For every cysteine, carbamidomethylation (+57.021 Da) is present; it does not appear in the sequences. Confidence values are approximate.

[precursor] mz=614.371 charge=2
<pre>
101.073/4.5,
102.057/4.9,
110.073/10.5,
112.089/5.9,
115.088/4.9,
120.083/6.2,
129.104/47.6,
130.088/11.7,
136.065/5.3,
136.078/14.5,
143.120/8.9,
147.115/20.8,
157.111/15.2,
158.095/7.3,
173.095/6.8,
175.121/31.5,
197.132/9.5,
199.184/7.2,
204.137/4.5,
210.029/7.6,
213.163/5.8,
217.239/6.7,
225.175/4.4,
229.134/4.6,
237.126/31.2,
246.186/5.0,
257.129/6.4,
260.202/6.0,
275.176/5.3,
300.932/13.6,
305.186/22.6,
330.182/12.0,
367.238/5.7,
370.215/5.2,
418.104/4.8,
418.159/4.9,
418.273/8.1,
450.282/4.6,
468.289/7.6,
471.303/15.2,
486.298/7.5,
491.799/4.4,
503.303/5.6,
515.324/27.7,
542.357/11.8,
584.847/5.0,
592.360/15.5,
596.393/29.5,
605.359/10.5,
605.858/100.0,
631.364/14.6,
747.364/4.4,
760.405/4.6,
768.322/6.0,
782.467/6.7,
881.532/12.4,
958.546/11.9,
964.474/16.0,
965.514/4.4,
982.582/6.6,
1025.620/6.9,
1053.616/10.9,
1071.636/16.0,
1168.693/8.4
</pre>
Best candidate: RIVVEQGVTAR, confident, 99%
Modifications: none; Formula: C52H94N18O16; Calculated monoisotopic mass: 1226.7095 Da; Share of listed intensity explained: 39%; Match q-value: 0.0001; From protein: D-alanine--D-alanine ligase (ddl, A0A1D2KKK7); Position in protein: 219-229; Species: Brochothrix thermosphacta; Observed mass: 1226.727 Da; Order not shown by the fragments: none
Interpreted peaks:
ion	m/z
imm(Q)	101.073
imm(E)	102.057
imm(R-NH3)	112.089
y1-H2O	157.111
y1-NH3	158.095
y1	175.121
y2-NH3	229.134
y3-NH3	330.182
b9^2+	491.799
y5	503.303
precursor-H2O^2+	605.359
precursor-NH3^2+	605.858
y6	631.364
y7	760.405
b7	782.467
b8	881.532
y9	958.546
b9	982.582
a10	1025.620
b10	1053.616
y10	1071.636

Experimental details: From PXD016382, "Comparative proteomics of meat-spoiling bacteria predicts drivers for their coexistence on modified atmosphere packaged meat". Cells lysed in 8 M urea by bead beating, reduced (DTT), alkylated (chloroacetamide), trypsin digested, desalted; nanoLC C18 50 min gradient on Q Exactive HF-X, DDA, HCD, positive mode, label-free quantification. Experimental condition: material: bacterial cells; medium: meat simulation medium; time: exponential growth phase. Peptides were generated by digestion with trypsin. Data were collected with HCD fragmentation on Q Exactive HF-X.